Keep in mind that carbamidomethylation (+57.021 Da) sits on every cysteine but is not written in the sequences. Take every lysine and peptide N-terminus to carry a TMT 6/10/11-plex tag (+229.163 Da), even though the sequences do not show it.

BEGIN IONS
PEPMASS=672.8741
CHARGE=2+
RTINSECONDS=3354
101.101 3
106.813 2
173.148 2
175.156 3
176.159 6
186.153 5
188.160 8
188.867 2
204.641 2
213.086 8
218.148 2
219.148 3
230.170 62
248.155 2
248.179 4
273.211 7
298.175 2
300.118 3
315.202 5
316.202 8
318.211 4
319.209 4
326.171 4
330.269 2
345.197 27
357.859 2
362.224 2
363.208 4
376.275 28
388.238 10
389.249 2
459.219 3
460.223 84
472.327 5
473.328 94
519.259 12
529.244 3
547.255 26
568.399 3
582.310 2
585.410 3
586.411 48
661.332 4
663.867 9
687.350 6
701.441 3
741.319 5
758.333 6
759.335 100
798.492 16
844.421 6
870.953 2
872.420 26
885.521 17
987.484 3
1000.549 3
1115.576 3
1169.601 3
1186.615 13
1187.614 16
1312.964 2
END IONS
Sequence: DDSPDLPK
Chance of being right: 99%
Elemental formula: C53[13C]8H99N11[15N]2O20 | Calculated monoisotopic mass: 1343.7338 Da | Precursor error: -0.1 ppm | Share of listed intensity explained: 78% | Taxon: Bos taurus | Neutral mass: 1343.734 Da | Stretches of unproven order: none
Assignments: int PD (213.086) | intact tag (230.170) | int DSP (300.118) | int PDL (326.171) | b1 (345.197) | y1 (376.275) | b2 (460.223) | y2 (473.328) | a3 (519.259) | b3-H2O (529.244) | b3 (547.255) | y3-H2O (568.399) | y3 (586.411) | precursor-H2O++ (663.867) | y4 (701.441) | b5-H2O (741.319) | b5 (759.335) | y5 (798.492) | a6 (844.421) | b6 (872.420) | y6 (885.521) | y7 (1000.549)

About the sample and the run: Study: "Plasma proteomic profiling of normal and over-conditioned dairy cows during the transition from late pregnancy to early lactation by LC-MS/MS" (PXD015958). Origin (species): Bos taurus. The study asks how the plasma proteome of dairy cows changes during the transition from late pregnancy to early lactation, and whether it differs between over-conditioned (high body condition score) and normal cows. Plasma from 5 cows per group at days -49, +7 and +21 relative to calving was measured by TMT 10plex quantitative proteomics, with a pooled internal standard in each plex. Sample conditions: strain: Holstein; material: blood plasma. Digestion protease: trypsin. Instrument used: Q Exactive Plus.